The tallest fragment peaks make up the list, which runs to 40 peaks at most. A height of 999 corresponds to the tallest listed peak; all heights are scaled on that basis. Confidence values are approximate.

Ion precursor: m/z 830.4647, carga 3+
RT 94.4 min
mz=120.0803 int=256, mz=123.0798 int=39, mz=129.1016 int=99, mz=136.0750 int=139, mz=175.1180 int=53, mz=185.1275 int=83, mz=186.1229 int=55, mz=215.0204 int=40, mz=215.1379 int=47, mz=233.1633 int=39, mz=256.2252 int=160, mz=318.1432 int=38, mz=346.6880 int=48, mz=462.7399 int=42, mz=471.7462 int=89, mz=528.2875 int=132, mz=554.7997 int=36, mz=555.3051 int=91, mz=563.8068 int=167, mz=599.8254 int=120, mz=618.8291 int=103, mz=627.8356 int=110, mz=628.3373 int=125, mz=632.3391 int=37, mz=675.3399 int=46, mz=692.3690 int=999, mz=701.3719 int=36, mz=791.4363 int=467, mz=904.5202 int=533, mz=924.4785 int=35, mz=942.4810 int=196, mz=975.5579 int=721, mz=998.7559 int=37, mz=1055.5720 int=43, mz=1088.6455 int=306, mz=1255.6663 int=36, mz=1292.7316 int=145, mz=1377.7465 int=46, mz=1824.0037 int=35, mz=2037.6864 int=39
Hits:
1. EIK(cam)DASAGLLAAGFIAIVPGYISR: 20%
2. E(cam)IKDASAGLLAAGFIAIVPGYISR: 5%
3. EIKD(cam)ASAGLLAAGFIAIVPGYISR: 5%
Localization is not certain.
Measured neutral mass: 2488.372 Da
Assignments, taking the likeliest candidate: 120.0803 -> imm. F, 136.0750 -> imm. Y, 175.1180 -> y(1), 185.1275 -> internal LA, 215.1379 -> a(2), 318.1432 -> internal PGY, 346.6880 -> y(6)^2, 462.7399 -> b(9)-18^2, 471.7462 -> b(9)^2, 528.2875 -> b(10)^2, 554.7997 -> b(11)-18^2, 563.8068 -> b(11)^2, 618.8291 -> b(13)-18^2, 627.8356 -> b(13)^2, 628.3373 -> b(13)^2+i, 675.3399 -> y(6)-17, 692.3690 -> y(6), 701.3719 -> b(14)^2, 791.4363 -> y(7), 904.5202 -> y(8), 924.4785 -> b(9)-18, 942.4810 -> b(9), 975.5579 -> y(9), 1055.5720 -> b(10), 1088.6455 -> y(10), 1292.7316 -> y(12)

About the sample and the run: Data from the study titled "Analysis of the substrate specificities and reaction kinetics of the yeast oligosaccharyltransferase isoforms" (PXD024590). Source organism: Saccharomyces cerevisiae. Digestion protease: trypsin. How were the spectra acquired? On Q Exactive, using HCD.